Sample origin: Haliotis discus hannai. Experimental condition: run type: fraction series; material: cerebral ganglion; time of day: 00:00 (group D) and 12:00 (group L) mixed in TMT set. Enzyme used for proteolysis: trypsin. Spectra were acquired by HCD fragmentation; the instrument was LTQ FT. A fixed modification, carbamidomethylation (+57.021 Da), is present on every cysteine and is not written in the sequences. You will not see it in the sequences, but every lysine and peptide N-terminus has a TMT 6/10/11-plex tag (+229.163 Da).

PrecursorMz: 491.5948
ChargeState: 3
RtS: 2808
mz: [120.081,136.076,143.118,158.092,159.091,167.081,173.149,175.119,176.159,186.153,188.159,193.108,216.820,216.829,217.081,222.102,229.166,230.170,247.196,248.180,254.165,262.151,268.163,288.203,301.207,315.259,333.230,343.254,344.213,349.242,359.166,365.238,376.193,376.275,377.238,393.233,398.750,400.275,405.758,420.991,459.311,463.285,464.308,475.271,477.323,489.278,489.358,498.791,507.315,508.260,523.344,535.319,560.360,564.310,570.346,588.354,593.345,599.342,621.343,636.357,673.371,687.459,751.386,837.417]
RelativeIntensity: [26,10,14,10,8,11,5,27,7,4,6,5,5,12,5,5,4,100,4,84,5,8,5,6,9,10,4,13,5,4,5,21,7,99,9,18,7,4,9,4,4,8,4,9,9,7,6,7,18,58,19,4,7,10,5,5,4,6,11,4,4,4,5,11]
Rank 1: YDITDEMK
Match probability: 99%
PTMs: only the fixed ones | Formula: C59[13C]8H107N11[15N]2O21S | Calculated mass: 1471.7634 Da | Share of listed intensity explained: 44% | Bond coverage: 7 of 7 | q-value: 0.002 | From protein: Hemocyanin type 2 (A0A7R6MNQ8) | Protein positions: 756-763 | Order not shown by the fragments: none
Ions assigned: 136.076 = imm(Y) | 230.170 = whole tag | 365.238 = a1 | 376.193 = y4 2+ | 376.275 = y1 | 393.233 = b1 | 507.315 = y2 | 508.260 = b2 | 593.345 = a3 | 621.343 = b3 | 636.357 = y3 | 751.386 = y4 | 837.417 = b5